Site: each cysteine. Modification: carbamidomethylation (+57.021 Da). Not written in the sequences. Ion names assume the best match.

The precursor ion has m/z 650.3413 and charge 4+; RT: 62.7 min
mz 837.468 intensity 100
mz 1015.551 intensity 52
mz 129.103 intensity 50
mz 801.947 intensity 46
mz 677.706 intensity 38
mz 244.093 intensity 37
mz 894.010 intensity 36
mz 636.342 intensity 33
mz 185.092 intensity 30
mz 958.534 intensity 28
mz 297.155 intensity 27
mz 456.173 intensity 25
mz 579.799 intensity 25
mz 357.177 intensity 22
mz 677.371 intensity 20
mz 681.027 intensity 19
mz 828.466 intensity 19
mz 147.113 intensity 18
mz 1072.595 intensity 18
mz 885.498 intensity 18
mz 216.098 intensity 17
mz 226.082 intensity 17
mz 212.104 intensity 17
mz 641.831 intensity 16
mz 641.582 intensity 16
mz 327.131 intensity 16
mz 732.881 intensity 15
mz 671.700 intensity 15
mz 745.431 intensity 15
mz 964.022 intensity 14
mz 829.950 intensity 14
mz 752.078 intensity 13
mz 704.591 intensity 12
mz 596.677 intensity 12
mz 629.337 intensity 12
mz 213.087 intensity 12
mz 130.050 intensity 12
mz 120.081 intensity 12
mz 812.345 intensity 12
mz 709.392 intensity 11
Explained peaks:
147.113,y1
801.947,y13 2+
837.468,y14 2+
894.010,y15 2+
958.534,y16 2+
1015.551,y17 2+
677.371,y17 3+
213.087,b2
327.131,b3
456.173,b4
812.345,b7
129.103,y1-H2O
828.466,y14-H2O 2+
885.498,y15-NH3 2+
185.092,a2
212.104,int. PN
216.098,int. NT
226.082,int. NE-H2O
244.093,int. NE
357.177,int. NEI
677.706,y17 3+ 13C
Candidate peptides:
1) DPNEINEIANTNSRQNIRKMIK - 90%
Calculated mass: 2597.3344 Da
Precursor error: +0.7 ppm
Share of listed intensity explained: 67%
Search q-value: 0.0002
From protein: Ribosomal protein L19 (LOC113496638, A0A7E5VTX2)
Species: Trichoplusia ni
Residues whose order the peaks leave open: D1-P2, N10-I21

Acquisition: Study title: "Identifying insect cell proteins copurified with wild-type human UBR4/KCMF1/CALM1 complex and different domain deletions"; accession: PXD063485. Sample organism: Trichoplusia ni. The sample: strain: High Five cells; material: purified recombinant human UBR4/KCMF1/CALM1 complex with copurified insect proteins; extract: HisTrap affinity and size-exclusion purification. Protease used: Asp-N. Tandem mass spectra were obtained on Orbitrap Exploris 480 by means of HCD fragmentation.